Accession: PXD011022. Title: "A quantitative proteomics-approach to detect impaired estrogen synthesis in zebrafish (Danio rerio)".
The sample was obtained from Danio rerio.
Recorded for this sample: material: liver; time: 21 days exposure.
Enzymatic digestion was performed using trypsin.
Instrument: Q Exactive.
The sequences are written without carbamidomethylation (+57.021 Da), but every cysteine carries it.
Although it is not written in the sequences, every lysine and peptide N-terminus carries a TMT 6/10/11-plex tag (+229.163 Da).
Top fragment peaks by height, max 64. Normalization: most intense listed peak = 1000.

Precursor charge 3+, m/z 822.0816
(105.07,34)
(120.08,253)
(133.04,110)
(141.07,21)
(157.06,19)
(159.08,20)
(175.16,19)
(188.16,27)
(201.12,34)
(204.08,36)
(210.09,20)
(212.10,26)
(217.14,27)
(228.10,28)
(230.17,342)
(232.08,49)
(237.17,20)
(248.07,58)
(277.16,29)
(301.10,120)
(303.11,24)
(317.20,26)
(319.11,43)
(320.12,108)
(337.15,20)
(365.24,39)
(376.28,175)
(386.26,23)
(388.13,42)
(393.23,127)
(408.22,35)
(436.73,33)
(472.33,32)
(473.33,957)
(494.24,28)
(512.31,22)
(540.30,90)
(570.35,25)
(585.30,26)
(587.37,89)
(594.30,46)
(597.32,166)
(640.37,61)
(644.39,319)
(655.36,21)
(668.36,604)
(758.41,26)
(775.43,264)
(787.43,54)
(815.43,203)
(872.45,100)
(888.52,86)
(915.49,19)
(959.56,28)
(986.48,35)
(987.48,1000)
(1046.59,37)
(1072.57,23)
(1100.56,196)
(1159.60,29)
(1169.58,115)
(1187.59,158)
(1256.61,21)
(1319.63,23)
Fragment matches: [(376.28, "y1"), (473.33, "y2"), (237.17, "y2^2"), (587.37, "y3"), (644.39, "y4"), (775.43, "y5"), (888.52, "y6"), (959.56, "y7"), (1046.59, "y8"), (393.23, "b1"), (540.30, "b2"), (597.32, "b3"), (668.36, "b4"), (815.43, "b5"), (872.45, "b6"), (987.48, "b7"), (1100.56, "b8"), (1187.59, "b9"), (570.35, "y3-NH3"), (758.41, "y5-NH3"), (1169.58, "b9-H2O"), (365.24, "a1"), (512.31, "a2"), (640.37, "a4"), (787.43, "a5"), (1072.57, "a8"), (1159.60, "a9"), (141.07, "internal AS-H2O"), (159.08, "internal AS"), (201.12, "internal LS"), (204.08, "internal CA-CO"), (212.10, "internal NP"), (232.08, "internal CA"), (248.07, "internal SC"), (301.10, "internal SCA-H2O"), (303.11, "internal MGN"), (319.11, "internal SCA"), (320.12, "internal FGD"), (120.08, "imm. F"), (133.04, "imm. C(cam)"), (230.17, "cleaved tag")]
Putative peptide: YFGAFGDLSCASAIMGNPK
P(correct): 0.99
Modifications: only the fixed ones
Theoretical neutral mass: 2463.2332 Da
Mass error: -4.2 ppm
Share of listed intensity explained: 91%
Bonds covered: 17 of 18
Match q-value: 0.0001
Species: Danio rerio